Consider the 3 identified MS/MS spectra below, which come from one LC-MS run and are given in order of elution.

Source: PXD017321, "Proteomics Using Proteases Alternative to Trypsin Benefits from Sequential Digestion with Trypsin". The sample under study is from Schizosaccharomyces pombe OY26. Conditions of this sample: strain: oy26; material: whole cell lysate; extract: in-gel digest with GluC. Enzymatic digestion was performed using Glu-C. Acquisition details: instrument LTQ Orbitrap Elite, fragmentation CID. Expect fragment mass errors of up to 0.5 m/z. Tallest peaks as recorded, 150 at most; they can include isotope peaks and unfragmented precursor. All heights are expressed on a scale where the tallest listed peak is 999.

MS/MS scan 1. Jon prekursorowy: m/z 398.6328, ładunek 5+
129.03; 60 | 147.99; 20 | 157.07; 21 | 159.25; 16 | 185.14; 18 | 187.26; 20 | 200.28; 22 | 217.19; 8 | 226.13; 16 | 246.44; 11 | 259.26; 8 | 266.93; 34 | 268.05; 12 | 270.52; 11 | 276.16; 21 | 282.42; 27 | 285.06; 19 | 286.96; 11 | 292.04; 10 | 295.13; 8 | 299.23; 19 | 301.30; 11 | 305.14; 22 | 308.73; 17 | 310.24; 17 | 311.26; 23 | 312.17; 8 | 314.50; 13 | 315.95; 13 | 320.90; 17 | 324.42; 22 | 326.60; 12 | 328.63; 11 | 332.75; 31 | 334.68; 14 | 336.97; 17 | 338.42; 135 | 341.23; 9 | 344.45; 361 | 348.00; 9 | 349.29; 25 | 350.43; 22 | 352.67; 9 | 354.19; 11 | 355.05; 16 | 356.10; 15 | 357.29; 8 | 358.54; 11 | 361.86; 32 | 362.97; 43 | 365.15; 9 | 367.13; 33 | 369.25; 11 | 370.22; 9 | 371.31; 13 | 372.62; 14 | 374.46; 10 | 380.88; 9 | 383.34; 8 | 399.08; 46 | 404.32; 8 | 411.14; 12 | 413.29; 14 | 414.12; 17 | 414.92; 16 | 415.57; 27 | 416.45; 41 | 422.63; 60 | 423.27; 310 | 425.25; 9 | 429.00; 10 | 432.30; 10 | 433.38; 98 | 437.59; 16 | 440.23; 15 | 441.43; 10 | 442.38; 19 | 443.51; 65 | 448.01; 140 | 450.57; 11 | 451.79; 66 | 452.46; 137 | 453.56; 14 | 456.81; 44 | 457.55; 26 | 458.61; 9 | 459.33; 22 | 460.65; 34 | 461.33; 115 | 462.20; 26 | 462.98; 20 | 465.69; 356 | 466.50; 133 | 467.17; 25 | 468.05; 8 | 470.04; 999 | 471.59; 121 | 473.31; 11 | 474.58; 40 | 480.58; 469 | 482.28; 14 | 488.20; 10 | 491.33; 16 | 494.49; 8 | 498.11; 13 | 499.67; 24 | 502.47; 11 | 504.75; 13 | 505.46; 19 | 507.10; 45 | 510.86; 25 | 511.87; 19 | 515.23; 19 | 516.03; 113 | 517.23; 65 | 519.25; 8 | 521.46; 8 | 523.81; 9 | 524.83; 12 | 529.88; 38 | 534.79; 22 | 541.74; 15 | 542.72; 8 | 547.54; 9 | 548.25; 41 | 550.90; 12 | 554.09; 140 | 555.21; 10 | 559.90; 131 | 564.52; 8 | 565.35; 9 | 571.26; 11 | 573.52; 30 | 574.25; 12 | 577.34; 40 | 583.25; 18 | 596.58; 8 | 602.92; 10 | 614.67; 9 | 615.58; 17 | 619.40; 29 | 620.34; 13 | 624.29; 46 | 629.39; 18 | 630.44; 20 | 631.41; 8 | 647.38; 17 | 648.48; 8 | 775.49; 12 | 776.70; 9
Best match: IAKQSSKTDVSPKKSKKE (confidence 0.99)
From protein: Protein gar2 (gar2, P41891) | Precursor neutral mass: 1988.128 Da
Interpreted peaks: y1 = 147.99, y2 = 276.16, y9-H2O^3 = 338.42, y9^3 = 344.45, b9^2 = 480.58, y9^2 = 516.03, y15^3 = 559.90, y5 = 619.40, y5 M+1 = 620.34

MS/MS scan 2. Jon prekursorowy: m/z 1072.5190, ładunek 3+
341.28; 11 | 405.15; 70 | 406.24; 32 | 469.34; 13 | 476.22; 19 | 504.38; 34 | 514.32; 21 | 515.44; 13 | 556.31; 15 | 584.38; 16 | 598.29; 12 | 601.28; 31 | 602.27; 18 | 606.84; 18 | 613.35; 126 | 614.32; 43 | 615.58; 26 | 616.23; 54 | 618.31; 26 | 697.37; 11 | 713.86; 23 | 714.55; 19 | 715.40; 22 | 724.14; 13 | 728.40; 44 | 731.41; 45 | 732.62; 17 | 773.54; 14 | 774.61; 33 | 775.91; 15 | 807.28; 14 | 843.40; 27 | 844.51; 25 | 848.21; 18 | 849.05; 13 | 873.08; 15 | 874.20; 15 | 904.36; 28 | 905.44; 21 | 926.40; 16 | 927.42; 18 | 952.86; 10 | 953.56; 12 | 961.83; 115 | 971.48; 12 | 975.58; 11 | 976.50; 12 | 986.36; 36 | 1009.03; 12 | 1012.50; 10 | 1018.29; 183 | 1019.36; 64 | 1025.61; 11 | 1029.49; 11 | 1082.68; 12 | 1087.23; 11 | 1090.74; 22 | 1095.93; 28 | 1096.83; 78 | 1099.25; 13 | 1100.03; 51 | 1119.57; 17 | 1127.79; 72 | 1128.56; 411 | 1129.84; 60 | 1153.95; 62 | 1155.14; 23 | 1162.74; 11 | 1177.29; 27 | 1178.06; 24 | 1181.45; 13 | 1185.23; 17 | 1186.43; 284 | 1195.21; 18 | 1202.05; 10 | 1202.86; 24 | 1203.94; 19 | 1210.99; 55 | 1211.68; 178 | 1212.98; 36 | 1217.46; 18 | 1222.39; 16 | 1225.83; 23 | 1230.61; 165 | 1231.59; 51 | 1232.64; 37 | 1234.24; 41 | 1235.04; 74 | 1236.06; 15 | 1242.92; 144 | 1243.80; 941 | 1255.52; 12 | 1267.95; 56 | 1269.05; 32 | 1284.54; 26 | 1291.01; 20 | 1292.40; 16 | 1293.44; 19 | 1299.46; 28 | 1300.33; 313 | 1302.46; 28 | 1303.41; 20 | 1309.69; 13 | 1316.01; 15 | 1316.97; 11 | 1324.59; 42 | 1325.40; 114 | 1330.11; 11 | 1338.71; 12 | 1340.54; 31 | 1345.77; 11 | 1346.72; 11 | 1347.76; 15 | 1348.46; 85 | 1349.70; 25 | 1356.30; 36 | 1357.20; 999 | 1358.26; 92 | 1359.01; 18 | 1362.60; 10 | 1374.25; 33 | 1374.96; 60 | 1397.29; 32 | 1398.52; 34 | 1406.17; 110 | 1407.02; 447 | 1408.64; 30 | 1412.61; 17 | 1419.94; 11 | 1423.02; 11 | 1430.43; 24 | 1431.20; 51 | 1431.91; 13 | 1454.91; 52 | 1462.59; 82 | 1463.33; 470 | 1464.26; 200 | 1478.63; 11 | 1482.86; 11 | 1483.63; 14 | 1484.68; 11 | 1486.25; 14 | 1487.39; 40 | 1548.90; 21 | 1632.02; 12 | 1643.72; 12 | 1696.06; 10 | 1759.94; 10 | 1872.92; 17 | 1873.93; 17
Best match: YQLVNIDDGYLNLM[Oxidation]TTDGTTKDDVRLPE (confidence 0.99)
Precursor neutral mass: 3214.535 Da
Interpreted peaks: b3 = 405.15, b4 = 504.38, y4 = 514.32, b5-NH3 = 601.28, y5 = 613.35, y5 M+1 = 614.32, b5 = 618.31, y6 = 728.40, b6 = 731.41, y14^2 = 774.61, y7 = 843.40, y16^2 = 904.36, y17^2 = 961.83, y18^2 or y27^3 = 1018.29, y11 = 1230.61, y11 M+1 = 1231.59, y22^2 = 1242.92, y25^2 = 1406.17, b12 = 1408.64, y26^2 = 1462.59

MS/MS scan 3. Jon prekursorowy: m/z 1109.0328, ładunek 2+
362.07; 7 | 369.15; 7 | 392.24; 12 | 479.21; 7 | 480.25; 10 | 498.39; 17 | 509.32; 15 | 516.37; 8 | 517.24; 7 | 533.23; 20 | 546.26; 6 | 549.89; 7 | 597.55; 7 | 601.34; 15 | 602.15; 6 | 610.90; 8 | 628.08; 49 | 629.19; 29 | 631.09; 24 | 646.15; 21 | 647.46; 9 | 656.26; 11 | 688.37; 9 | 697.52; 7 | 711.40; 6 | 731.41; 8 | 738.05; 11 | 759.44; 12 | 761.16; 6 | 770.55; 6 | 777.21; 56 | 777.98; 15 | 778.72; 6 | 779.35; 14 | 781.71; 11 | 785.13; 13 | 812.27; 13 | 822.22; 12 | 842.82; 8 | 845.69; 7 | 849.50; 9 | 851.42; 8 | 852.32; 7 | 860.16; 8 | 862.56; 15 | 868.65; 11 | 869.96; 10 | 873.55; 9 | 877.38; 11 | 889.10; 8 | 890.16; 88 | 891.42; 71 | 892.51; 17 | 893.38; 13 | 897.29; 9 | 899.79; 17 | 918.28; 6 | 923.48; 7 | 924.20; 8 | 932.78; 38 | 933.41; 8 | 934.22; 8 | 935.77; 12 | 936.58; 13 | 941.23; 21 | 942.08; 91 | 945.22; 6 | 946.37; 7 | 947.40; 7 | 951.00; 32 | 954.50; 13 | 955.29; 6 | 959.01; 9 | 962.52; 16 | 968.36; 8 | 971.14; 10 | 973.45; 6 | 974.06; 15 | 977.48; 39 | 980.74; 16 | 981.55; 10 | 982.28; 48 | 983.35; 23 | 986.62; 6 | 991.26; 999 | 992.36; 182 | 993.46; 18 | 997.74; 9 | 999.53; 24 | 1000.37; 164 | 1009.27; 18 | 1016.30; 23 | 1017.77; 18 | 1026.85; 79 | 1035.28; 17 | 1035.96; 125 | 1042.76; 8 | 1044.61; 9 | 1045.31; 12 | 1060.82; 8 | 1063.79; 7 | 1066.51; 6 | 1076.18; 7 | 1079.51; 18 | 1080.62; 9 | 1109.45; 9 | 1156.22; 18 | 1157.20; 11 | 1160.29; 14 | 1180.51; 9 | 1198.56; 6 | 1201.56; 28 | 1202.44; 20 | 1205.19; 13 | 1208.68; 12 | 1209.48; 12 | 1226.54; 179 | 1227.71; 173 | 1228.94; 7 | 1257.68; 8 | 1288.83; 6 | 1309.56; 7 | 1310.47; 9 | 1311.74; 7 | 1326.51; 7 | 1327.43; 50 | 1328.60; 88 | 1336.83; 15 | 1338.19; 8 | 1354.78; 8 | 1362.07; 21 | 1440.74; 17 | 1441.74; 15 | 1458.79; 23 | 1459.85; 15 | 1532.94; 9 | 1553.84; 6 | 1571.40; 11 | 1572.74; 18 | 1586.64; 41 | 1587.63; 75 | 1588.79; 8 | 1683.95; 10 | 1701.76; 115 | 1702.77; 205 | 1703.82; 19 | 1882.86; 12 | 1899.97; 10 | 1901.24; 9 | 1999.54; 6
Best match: [Acetyl]-SSNDSIMLTPLKEQDPTVAE (confidence 0.99)
From protein: Probable serine hydroxymethyltransferase, cytosolic (SPAC24C9.12c, O13972) | Precursor neutral mass: 2216.051 Da
Interpreted peaks: b6-H2O = 628.08, y6 = 631.09, b6 = 646.15, b7 = 777.21, b8 = 890.16, b9 = 991.26, b9 M+1 = 992.36, y9-NH3 = 999.53, y9 = 1016.30, b11 = 1201.56, b11 M+1 = 1202.44, y11 = 1226.54, y11 M+1 = 1227.71, y12 = 1327.43, b13 = 1458.79, b13 M+1 = 1459.85, b14 = 1586.64, b15 = 1701.76